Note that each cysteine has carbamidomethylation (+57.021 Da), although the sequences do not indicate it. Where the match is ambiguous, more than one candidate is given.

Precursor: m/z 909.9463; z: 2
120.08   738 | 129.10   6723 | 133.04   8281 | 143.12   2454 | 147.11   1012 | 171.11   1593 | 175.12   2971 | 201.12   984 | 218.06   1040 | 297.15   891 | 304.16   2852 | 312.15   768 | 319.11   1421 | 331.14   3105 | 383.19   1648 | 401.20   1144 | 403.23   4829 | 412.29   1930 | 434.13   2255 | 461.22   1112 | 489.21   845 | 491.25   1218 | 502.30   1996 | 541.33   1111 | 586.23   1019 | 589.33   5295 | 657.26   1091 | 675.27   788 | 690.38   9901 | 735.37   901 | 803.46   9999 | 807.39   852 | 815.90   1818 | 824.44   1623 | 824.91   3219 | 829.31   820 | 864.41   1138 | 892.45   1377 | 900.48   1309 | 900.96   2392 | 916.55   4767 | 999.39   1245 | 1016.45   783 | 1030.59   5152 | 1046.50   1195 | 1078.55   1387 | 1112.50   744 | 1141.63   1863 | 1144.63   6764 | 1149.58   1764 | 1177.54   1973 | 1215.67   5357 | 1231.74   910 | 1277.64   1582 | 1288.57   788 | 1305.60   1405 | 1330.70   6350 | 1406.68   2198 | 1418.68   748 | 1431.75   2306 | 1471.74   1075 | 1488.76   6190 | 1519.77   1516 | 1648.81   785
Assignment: GLCGTDANNLLTSVVER [favoured]; else GICGTDANNLLTSVVER [outside chance]
These differ only by I and L, which have the same mass.
Interpreted peaks (best match): 803.46 = y7, 690.38 = y6, 133.04 = imm C(cam), 1144.63 = y10, 1330.70 = y12, 1488.76 = y14, 1215.67 = y11, 589.33 = y5, 1030.59 = y9, 403.23 = y3, 916.55 = y8, 331.14 = b3, 175.12 = y1, 304.16 = y2, 143.12 = a2, 1431.75 = y13, 434.13 = CGTD internal, 502.30 = y4, 815.90 = y15-H2O++, 171.11 = b2, 319.11 = CGT internal, 461.22 = a5, 657.26 = b7-H2O, 1471.74 = y14-NH3, 218.06 = CG internal, 586.23 = b6-H2O, 489.21 = b5, 1648.81 = y15, 1016.45 = b10, 1112.50 = b11-NH3

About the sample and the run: enzyme=trypsin. Fragment spectra were generated by HCD and measured on Orbitrap Exploris 480.